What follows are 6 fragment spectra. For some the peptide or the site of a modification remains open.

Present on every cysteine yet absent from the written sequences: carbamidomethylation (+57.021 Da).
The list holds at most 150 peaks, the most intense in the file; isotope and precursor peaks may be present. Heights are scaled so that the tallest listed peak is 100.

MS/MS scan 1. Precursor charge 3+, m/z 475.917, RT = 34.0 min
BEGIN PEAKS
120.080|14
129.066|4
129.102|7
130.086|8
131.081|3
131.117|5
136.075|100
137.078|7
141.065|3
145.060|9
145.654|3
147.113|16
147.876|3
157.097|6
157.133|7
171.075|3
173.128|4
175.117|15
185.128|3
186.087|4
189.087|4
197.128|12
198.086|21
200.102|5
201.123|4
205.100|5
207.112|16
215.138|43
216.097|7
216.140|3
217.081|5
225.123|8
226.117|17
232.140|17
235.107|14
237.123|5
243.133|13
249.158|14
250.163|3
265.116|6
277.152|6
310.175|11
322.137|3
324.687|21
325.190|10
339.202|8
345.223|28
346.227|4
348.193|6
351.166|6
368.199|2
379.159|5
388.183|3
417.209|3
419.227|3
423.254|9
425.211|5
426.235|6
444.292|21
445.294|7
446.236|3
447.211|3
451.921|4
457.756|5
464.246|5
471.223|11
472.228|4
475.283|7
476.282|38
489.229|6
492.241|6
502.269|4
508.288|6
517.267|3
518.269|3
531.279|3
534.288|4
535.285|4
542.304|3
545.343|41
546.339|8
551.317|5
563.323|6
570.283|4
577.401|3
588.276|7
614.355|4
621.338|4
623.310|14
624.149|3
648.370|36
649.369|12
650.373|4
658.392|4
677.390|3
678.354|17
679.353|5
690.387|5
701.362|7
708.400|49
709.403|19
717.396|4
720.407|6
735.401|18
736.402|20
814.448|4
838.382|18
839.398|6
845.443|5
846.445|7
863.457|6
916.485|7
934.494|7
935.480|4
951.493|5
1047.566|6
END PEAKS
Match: GSAYLAQSPQLYK
Est. probability: 0.99
Close rivals: none
Calculated monoisotopic mass: 1424.7300 Da | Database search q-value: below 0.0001 | Protein: Aspartate--tRNA ligase, cytoplasmic (dars-1, Q03577) | Location: 272-284
Fragment assignments:
  129.102 y1-H2O
  130.086 y1-NH3
  136.075 immonium Y
  137.078 immonium Y isotope
  145.060 b2
  147.113 y1
  198.086 b3-H2O
  216.097 b3
  310.175 y2
  322.137 int. SAY
  324.687 y5 2+
  325.190 y5 2+ isotope
  339.202 int. PQL
  348.193 int. AYL
  351.166 a4
  368.199 y6 2+
  379.159 b4
  419.227 int. AYLA
  423.254 y3
  426.235 int. SPQL
  464.246 a5
  492.241 b5
  534.288 y4-NH3
  551.317 y4
  648.370 y5
  649.369 y5 isotope
  650.373 y5 2nd isotope
  717.396 y6-H2O
  735.401 y6
  845.443 y7-H2O
  863.457 y7
  916.485 y8-H2O
  934.494 y8
  1047.566 y9

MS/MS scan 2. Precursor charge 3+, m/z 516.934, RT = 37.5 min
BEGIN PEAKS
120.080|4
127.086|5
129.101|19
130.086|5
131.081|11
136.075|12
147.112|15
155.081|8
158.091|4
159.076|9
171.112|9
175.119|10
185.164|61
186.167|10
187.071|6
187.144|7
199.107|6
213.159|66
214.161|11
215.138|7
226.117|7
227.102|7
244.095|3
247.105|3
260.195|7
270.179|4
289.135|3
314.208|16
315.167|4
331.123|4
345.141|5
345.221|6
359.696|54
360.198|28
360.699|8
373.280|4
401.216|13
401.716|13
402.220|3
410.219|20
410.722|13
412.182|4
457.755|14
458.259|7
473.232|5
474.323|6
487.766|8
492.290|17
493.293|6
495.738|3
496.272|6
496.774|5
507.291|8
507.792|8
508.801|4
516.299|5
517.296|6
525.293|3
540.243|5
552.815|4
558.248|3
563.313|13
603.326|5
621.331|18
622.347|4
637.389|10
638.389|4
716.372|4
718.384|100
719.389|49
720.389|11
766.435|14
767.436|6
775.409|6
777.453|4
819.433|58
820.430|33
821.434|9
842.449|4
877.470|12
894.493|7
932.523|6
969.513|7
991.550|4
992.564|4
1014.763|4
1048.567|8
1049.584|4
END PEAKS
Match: ASGEGVGPQEYTLIK
Est. probability: 0.99
Close rivals: none
Calculated monoisotopic mass: 1547.7831 Da | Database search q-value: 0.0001 | Protein: Leucine--tRNA ligase (lars-1, Q09996) | Location: 251-265
Fragment assignments:
  129.101 y1-H2O
  130.086 y1-NH3
  131.081 a2
  136.075 immonium Y
  147.112 y1
  159.076 b2
  187.144 y3 2+
  260.195 y2
  345.141 b4
  373.280 y3
  474.323 y4
  487.766 y8-NH3 2+
  496.272 y8 2+
  496.774 y8 2+ isotope
  540.243 b7-H2O
  558.248 b7
  637.389 y5
  638.389 y5 isotope
  766.435 y6
  767.436 y6 isotope
  877.470 y7-NH3
  894.493 y7
  991.550 y8
  1048.567 y9

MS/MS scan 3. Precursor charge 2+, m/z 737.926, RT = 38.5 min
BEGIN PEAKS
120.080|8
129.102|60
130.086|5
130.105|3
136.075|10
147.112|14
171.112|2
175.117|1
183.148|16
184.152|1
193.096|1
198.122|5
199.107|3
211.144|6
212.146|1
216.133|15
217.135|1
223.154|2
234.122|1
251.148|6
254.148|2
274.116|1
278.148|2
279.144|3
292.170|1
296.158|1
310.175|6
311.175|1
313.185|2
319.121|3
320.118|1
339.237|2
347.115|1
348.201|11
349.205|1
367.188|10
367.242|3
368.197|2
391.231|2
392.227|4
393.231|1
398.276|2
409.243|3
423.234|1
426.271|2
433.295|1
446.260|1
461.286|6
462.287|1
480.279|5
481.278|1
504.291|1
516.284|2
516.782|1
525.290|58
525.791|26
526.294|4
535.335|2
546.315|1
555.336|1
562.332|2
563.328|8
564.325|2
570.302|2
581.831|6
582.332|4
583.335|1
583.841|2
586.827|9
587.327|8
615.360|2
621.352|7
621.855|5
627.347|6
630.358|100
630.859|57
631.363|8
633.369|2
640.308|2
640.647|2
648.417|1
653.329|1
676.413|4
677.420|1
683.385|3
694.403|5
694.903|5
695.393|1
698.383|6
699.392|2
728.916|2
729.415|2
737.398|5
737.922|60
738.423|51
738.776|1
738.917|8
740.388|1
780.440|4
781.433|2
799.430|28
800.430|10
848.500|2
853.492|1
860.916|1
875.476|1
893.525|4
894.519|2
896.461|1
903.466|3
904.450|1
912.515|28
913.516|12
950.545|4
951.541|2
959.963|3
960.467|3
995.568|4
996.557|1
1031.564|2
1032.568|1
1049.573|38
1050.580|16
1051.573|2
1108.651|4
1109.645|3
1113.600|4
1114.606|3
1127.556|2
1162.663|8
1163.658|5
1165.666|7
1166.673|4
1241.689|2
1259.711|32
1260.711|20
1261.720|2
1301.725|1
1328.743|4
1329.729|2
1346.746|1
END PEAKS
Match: SKPIHLTAFLGYK
Est. probability: 0.99
Close rivals: none
Calculated monoisotopic mass: 1473.8344 Da | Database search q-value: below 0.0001 | Protein: Large ribosomal subunit protein uL3 (rpl-3, P50880) | Location: 38-50
Fragment assignments:
  120.080 immonium F
  129.102 y1-H2O
  130.086 y1-NH3
  130.105 y1-H2O isotope
  136.075 immonium Y
  147.112 y1
  171.112 int. LG
  183.148 int. PI-CO
  184.152 int. PI-CO isotope
  198.122 b2-H2O
  199.107 b2-NH3
  211.144 int. PI
  212.146 int. PI isotope
  216.133 b2
  217.135 b2 isotope
  223.154 int. IH-CO
  251.148 int. IH
  296.158 b3-NH3
  310.175 y2
  311.175 y2 isotope
  313.185 b3
  339.237 int. KPI
  348.201 int. PIH
  349.205 int. PIH isotope
  398.276 a4
  409.243 b4-NH3
  423.234 int. HLTA
  426.271 b4
  461.286 int. PIHL
  462.287 int. PIHL isotope
  480.279 y4
  481.278 y4 isotope
  516.284 y9-H2O 2+
  516.782 y9-H2O 2+ isotope
  525.290 y9 2+
  525.791 y9 2+ isotope
  526.294 y9 2+ 2nd isotope
  535.335 a5
  546.315 b10-NH3 2+
  562.332 int. PIHLT
  563.328 b5
  581.831 y10 2+
  582.332 y10 2+ isotope
  621.352 y11-H2O 2+
  621.855 y11-H2O 2+ isotope
  627.347 y5
  630.358 y11 2+
  630.859 y11 2+ isotope
  631.363 y11 2+ 2nd isotope
  633.369 int. PIHLTA
  648.417 a6
  676.413 b6
  677.420 b6 isotope
  694.403 y12 2+
  694.903 y12 2+ isotope
  698.383 y6
  699.392 y6 isotope
  728.916 prec-H2O 2+
  729.415 prec-H2O 2+ isotope
  737.922 prec 2+
  738.423 prec 2+ isotope
  799.430 y7
  800.430 y7 isotope
  848.500 b8
  912.515 y8
  913.516 y8 isotope
  995.568 b9
  1031.564 y9-H2O
  1032.568 y9-H2O isotope
  1049.573 y9
  1050.580 y9 isotope
  1108.651 b10
  1109.645 b10 isotope
  1162.663 y10
  1163.658 y10 isotope
  1165.666 b11
  1166.673 b11 isotope
  1241.689 y11-H2O
  1259.711 y11
  1260.711 y11 isotope
  1261.720 y11 2nd isotope
  1328.743 b12

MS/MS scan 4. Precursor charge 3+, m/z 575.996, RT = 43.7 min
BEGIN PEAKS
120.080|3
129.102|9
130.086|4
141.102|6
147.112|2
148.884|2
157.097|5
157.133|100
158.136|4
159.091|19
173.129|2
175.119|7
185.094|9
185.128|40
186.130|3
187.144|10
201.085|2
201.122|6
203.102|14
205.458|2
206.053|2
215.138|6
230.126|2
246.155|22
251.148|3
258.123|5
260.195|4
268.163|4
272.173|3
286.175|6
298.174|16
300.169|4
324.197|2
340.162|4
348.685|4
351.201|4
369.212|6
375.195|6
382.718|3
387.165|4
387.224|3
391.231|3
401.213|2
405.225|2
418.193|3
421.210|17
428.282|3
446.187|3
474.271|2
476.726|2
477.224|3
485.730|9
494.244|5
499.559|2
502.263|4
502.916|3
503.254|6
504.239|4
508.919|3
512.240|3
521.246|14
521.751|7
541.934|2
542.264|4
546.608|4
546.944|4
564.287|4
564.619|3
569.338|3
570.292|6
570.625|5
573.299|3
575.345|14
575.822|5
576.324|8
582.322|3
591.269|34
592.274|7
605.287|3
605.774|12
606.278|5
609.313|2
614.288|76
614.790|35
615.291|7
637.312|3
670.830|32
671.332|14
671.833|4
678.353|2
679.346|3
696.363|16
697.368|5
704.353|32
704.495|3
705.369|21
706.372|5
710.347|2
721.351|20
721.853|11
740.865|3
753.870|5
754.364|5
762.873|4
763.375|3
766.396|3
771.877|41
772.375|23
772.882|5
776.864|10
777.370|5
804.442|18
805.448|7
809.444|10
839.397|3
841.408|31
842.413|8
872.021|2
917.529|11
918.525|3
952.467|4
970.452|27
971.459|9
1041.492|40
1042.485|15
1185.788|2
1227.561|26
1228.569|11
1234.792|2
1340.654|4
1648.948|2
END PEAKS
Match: DLKPQNILVSDSGVIK
Est. probability: 0.90
Close rivals: none
Calculated monoisotopic mass: 1724.9672 Da | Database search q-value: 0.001 | Protein: Cyclin-dependent kinase 2 (cdk-2, O61847) | Location: 170-185
Fragment assignments:
  129.102 y1-H2O
  130.086 y1-NH3
  147.112 y1
  201.122 a2
  260.195 y2
  348.685 b6 2+
  405.225 b7 2+
  582.322 b5
  678.353 b6-H2O
  679.346 b6-NH3
  696.363 b6
  697.368 b6 isotope
  705.369 y7
  706.372 y7 isotope
  804.442 y8
  805.448 y8 isotope
  809.444 b7
  917.529 y9
  918.525 y9 isotope

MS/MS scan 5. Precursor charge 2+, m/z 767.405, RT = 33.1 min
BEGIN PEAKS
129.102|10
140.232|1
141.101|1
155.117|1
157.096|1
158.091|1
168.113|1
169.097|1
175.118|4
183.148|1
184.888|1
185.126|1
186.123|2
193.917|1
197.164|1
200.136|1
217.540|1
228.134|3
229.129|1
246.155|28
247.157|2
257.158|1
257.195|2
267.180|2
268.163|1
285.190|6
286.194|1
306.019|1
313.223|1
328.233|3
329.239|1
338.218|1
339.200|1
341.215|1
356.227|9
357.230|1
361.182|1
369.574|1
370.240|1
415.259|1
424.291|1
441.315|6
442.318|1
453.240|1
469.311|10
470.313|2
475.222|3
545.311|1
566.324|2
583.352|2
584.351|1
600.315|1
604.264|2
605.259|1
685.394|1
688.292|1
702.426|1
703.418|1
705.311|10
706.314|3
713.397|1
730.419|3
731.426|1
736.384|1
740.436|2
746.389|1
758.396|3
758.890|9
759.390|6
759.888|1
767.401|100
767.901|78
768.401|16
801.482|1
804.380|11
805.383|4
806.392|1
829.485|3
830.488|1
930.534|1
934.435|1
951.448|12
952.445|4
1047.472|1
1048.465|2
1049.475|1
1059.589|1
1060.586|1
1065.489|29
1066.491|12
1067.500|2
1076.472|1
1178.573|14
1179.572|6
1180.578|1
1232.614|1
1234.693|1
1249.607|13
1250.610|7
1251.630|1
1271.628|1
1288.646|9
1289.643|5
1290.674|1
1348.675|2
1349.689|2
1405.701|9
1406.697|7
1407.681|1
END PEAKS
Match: KGVAINFVTENDAR
Est. probability: 0.99
Close rivals: none
Calculated monoisotopic mass: 1532.7947 Da | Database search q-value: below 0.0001 | Protein: Eukaryotic initiation factor 4A (inf-1, P27639) | Location: 365-378
Fragment assignments:
  129.102 int. GV-CO
  157.096 int. GV
  158.091 y1-NH3
  168.113 b2-H2O
  169.097 b2-NH3
  175.118 y1
  185.126 int. AI
  186.123 b2
  200.136 int. IN-CO
  228.134 int. IN
  229.129 y2-NH3
  246.155 y2
  247.157 y2 isotope
  257.195 a3
  267.180 b3-H2O
  268.163 b3-NH3
  285.190 b3
  286.194 b3 isotope
  328.233 a4
  329.239 a4 isotope
  338.218 b4-H2O
  339.200 b4-NH3
  341.215 int. GVAI
  356.227 b4
  357.230 b4 isotope
  361.182 y3
  441.315 a5
  442.318 a5 isotope
  469.311 b5
  470.313 b5 isotope
  475.222 y4
  566.324 b6-NH3
  583.352 b6
  584.351 b6 isotope
  604.264 y5
  688.292 y6-NH3
  702.426 a7
  705.311 y6
  706.314 y6 isotope
  713.397 b7-NH3
  730.419 b7
  731.426 b7 isotope
  758.396 prec-H2O 2+
  758.890 prec-NH3 2+
  759.390 prec-NH3 2+ isotope
  759.888 prec-NH3 2+ 2nd isotope
  767.401 prec 2+
  767.901 prec 2+ isotope
  768.401 prec 2+ 2nd isotope
  804.380 y7
  805.383 y7 isotope
  806.392 y7 2nd isotope
  829.485 b8
  830.488 b8 isotope
  930.534 b9
  951.448 y8
  952.445 y8 isotope
  1047.472 y9-H2O
  1048.465 y9-NH3
  1049.475 y9-NH3 isotope
  1065.489 y9
  1066.491 y9 isotope
  1067.500 y9 2nd isotope
  1178.573 y10
  1179.572 y10 isotope
  1180.578 y10 2nd isotope
  1249.607 y11
  1250.610 y11 isotope
  1271.628 b12-NH3
  1288.646 b12
  1289.643 b12 isotope
  1348.675 y12
  1349.689 y12 isotope
  1405.701 y13
  1406.697 y13 isotope

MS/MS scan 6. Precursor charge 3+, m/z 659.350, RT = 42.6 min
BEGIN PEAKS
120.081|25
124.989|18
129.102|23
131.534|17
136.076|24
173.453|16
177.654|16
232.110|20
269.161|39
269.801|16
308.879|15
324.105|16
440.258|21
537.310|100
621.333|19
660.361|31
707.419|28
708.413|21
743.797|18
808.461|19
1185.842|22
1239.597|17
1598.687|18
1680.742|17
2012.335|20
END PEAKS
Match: DNHQLGKFDLTGLPPAPR
Est. probability: 0.60
Close rivals: none
Fragment assignments:
  120.081 immonium F
  269.161 y5 2+
  440.258 y4
  537.310 y5
  707.419 y7
  808.461 y8

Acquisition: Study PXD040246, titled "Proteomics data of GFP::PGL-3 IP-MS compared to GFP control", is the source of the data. Source species: Caenorhabditis elegans. Sample conditions: material: embryos; treatment: heat stress (26 °C); extract: GFP-Trap immunoprecipitation. The digesting enzyme was trypsin. Instrument: Orbitrap Exploris 480 (fragmentation by HCD).